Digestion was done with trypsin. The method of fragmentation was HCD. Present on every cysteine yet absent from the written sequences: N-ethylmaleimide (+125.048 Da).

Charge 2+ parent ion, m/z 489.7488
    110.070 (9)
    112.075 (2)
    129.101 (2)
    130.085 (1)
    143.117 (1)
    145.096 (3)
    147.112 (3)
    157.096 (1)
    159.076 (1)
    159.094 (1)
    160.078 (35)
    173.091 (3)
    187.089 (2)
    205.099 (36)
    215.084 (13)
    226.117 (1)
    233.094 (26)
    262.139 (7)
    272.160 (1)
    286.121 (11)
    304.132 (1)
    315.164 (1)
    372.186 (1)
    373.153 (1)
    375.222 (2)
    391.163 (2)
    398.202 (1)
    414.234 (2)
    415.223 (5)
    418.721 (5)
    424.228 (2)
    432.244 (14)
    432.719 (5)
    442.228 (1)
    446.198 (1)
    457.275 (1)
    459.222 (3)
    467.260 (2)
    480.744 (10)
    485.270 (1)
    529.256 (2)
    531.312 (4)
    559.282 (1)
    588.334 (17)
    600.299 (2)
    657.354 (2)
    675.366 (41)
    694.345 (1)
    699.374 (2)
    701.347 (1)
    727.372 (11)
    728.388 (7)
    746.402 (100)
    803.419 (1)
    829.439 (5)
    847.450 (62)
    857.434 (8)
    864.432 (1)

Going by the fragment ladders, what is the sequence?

The precursor appears at m/z 489.7488 with charge 2+; its neutral mass is 977.483 Da.

From the C-terminus, the y series, with water plus one proton (19.018) as its origin:
y1 147.112: +128.094 = K
y2 262.139: +115.027 = D
y3 375.222: +113.083 = L/I
y4 432.244: +57.022 = G
y5 531.312: +99.068 = V
y6 588.334: +57.022 = G
y7 675.366: +87.032 = S
y8 746.402: +71.036 = A
y9 847.450: +101.048 = T
Whole peptide (MH+) minus the last y ion: 131.04 = M

The b series goes from the N-terminus, and its starting value is a proton (1.007):
b2 233.094: +232.087 = a gap, perhaps M + T
b3 304.132: +71.038 = A
b4 391.163: +87.031 = S

The matched peptide is MTASGVGLDK, calculated mass 977.485 Da. The ladders do not distinguish L from I.

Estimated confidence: 99%
Ion assignments:
- y1 +K, 147.112
- y2 +D, 262.139
- y3 +L, 375.222
- y4 +G, 432.244
- y5 +V, 531.312
- y6 +G, 588.334
- y7 +S, 675.366
- y8 +A, 746.402
- y9 +T, 847.450
- y9(2+), 424.228
- b2 +MT, 233.094
- b3 +A, 304.132
- b4 +S, 391.163
- y1-H2O, 129.101
- y1-NH3, 130.085
- y4-H2O, 414.234
- y7-H2O, 657.354
- y8-H2O, 728.388
- y9-H2O, 829.439
- b2-H2O, 215.084
- b3-H2O, 286.121
- b4-H2O, 373.153
- a2, 205.099
- prec-H2O(2+), 480.744
- int. TA-CO, 145.096
- int. GV, 157.096
- int. AS, 159.076
- int. TA, 173.091
- int. ASGV, 315.164